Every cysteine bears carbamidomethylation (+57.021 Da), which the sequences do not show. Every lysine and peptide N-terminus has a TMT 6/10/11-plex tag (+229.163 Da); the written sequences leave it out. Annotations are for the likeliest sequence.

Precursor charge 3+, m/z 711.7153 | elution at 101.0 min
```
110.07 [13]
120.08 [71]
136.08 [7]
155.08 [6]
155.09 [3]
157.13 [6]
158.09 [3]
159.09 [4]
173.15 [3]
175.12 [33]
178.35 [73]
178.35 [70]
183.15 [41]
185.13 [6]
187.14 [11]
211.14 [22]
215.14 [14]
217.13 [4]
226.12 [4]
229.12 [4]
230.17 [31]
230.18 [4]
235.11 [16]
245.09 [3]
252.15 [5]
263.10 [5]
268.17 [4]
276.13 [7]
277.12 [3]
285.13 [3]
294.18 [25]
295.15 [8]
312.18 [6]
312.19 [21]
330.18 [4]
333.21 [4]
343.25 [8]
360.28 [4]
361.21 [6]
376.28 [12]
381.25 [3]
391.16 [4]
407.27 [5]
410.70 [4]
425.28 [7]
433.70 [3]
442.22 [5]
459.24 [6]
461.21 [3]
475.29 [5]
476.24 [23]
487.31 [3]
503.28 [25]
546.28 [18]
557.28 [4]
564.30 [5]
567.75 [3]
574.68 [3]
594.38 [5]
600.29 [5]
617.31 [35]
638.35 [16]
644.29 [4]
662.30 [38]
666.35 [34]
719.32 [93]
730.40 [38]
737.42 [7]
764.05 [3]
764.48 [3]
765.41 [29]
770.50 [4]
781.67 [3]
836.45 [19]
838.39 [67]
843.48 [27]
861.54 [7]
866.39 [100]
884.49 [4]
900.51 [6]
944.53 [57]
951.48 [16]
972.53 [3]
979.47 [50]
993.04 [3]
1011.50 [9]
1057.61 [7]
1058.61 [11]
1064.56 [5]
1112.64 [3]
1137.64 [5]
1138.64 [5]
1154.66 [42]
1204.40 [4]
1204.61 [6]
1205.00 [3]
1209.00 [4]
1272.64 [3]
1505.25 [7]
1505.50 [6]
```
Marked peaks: 110.07 [immonium H] | 120.08 [immonium F] | 157.13 [int(IA-CO)] | 158.09 [y1-NH3] | 175.12 [y1] | 183.15 [int(LP-CO)] | 185.13 [int(IA)] | 187.14 [int(IT-CO)] | 211.14 [int(LP)] | 215.14 [int(IT)] | 230.17 [whole tag] | 235.11 [int(SF)] | 285.13 [int(FH)] | 294.18 [int(PIT-H2O)] | 295.15 [y2-NH3] | 312.18 [y2] | 312.19 [int(PIT)] | 333.21 [a1] | 361.21 [b1] | 391.16 [int(ADGF)] | 425.28 [int(LPIT)] | 442.22 [y3-NH3] | 459.24 [y3] | 476.24 [b2] | 546.28 [y4] | 600.29 [y5-NH3] | 617.31 [y5] | 644.29 [b4-H2O] | 662.30 [b4] | 719.32 [b5] | 730.40 [y6] | 838.39 [a6] | 843.48 [y7] | 866.39 [b6] | 944.53 [y8] | 951.48 [a7] | 979.47 [b7] | 1057.61 [y9] | 1137.64 [y10-NH3] | 1138.64 [y10-NH3 isotope] | 1154.66 [y10] | 1272.64 [b10-H2O]
Suggested sequence: MDADGFLPITLIASFHR
Certainty: very strong
Next best: n/a
Mods: only the fixed ones; Chemical formula: C95[13C]4H154N23[15N]O26S; Bonds covered: 15 of 16; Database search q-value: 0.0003

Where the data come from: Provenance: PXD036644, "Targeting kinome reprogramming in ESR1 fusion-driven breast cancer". The study covers Homo sapiens and Mus musculus. Sample conditions: material: patient-derived xenograft tumor; clinical group: ER-positive breast cancer; fraction: 05. For digestion, trypsin was used. The spectra come from LTQ Orbitrap, and fragmentation was by HCD.